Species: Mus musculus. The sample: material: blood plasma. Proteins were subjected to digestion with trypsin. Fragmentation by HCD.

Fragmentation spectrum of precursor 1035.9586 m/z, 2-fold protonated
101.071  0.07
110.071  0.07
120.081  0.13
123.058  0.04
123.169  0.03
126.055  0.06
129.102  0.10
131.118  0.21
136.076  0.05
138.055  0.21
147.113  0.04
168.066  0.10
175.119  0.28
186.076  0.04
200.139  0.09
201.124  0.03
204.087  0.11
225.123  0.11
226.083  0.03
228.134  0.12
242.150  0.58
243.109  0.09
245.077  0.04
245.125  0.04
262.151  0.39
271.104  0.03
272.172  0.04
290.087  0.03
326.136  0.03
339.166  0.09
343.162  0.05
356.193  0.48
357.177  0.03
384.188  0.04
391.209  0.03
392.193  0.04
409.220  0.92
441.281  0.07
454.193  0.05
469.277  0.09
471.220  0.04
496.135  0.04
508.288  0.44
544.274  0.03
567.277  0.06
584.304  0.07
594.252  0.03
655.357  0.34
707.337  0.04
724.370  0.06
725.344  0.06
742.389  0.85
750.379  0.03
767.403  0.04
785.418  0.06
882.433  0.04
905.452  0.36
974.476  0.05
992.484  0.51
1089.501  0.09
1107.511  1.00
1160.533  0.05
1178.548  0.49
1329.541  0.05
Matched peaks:
y9 1107.51
y3 409.22
y6 742.39
b2 242.15
y8 992.48
y10 1178.55
b3 356.19
y4 508.29
y2 262.15
y7 905.45
y5 655.36
y1 175.12
Imm-F 120.08
internal NL 228.13
b2-NH3 225.12
y9-H2O 1089.50
b4 469.28
b3-NH3 339.17
internal QN 243.11
internal NL-CO 200.14
b5 584.30
Imm-Q 101.07
a4 441.28
b7-NH3 725.34
b7-H2O 724.37
b5-NH3 567.28
y10-H2O 1160.53
Imm-Y 136.08
internal NLD 343.16
y8-H2O 974.48
y3-NH3 392.19
internal QNLD 471.22
y2-NH3 245.13
y3-H2O 391.21
Peptide candidates:
* LQNLDGTC[+47.9847]ADSYSFVFSR [0.90]
Modifications: trioxidation on C8
Precursor error: +1.3 ppm
Share of listed intensity explained: 83%
Source protein: Retinol-binding protein 4 (Rbp4, Q00724)
Location: 140-157
Order not fixed by the main ion series: L1-Q2, G6-C8